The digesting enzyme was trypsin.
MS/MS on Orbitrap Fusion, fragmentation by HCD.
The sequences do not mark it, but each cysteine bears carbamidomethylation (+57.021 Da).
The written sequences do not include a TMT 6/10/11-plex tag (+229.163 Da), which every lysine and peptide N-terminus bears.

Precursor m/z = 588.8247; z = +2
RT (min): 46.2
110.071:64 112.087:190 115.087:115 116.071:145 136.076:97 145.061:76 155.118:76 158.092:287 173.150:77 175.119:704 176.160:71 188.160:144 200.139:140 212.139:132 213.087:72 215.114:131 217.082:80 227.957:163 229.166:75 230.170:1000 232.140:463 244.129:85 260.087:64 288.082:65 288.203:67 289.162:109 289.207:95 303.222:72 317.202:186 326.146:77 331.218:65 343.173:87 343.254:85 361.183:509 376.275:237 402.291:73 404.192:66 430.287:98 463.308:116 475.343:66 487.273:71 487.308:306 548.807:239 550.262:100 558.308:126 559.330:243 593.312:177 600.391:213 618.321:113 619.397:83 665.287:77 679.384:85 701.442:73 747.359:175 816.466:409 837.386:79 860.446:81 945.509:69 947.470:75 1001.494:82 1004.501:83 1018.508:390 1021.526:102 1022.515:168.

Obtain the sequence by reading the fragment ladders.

Precursor m/z 588.8247 at 2+ works out to 1175.635 Da neutral mass.

y-ion ladder, read starting at the C-terminus, from H2O plus a proton (19.018):
y1 175.119: +156.101 = R
y2 232.140: +57.021 = G
y3 361.183: +129.043 = E
y 747.359: +386.176 = residues not identified by this step
y 860.446: +113.087 = L/I
Interval from the last y ion to the full peptide (MH+): 316.20 = S with the terminal +229.16

Take a proton (1.007) as the start and read the b series from the N-terminus:
b1 317.202: +316.195 = S with the terminal +229.16
b2 430.287: +113.085 = L/I
b3 487.308: +57.021 = G
b4 600.391: +113.083 = L/I
b5 701.442: +101.051 = T
b6 816.466: +115.024 = D
b7 945.509: +129.043 = E
Last b ion to MH+ minus water: 213.12 = a gap that may be G + R, or N + V (this step gives no order)

The peptide matched here is SLGLTDEGR; its mass is calculated as 1175.635 Da. The ladders do not distinguish L from I.

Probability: 99%
Labelled peaks:
  112.09 imm(R-NH3)
  158.09 y1-NH3
  175.12 y1
  215.11 y2-NH3
  230.17 whole tag
  232.14 y2
  289.21 a1
  317.20 b1
  343.17 y3-H2O
  361.18 y3
  402.29 a2
  430.29 b2
  487.31 b3
  600.39 b4
  701.44 b5
  747.36 y7
  816.47 b6
  860.45 y8
  945.51 b7